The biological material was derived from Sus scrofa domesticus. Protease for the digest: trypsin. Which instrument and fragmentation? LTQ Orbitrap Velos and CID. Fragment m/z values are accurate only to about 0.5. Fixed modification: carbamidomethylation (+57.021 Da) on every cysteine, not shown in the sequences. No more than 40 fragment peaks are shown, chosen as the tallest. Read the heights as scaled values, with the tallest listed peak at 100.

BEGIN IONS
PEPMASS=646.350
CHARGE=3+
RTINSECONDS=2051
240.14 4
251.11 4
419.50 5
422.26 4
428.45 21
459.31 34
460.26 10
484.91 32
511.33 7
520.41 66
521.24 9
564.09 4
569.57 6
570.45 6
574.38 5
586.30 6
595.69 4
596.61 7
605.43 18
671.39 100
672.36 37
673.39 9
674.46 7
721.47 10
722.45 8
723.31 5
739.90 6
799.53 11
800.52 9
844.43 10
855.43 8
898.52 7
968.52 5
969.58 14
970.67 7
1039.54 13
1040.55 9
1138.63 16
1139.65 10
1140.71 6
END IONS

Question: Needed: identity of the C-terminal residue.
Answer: R = arginine.

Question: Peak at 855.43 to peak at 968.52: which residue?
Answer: The difference is 113.09, which corresponds to leucine or isoleucine (L/I), residue mass 113.08.

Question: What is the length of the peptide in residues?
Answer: The peptide has 17 residues.

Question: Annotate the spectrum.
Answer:
459.31,y4
574.38,y5 +D
671.39,y6 +P
799.53,y7 +K
898.52,y8 +V
969.58,y9 +A
844.43,y15++
251.11,b2 +(+42.01)-AH
855.43,b7
428.45,b7++
968.52,b8 +I
484.91,b8++
1039.54,b9 +A
520.41,b9++
1138.63,b10 +V
739.90,b13++ +KPD
511.33,b9-H2O++
460.26,y4 13C
672.36,y6 13C
970.67,y9 13C
1040.55,b9 13C
1139.65,b10 13C

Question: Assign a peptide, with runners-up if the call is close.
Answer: (+42.01)-AHAERTFIAVKPDGVQR (prob. 99%)

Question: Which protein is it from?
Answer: Nucleoside diphosphate kinase B (NME2, Q2EN76), residues 2 to 18 (other genes whose proteins hold it: 3).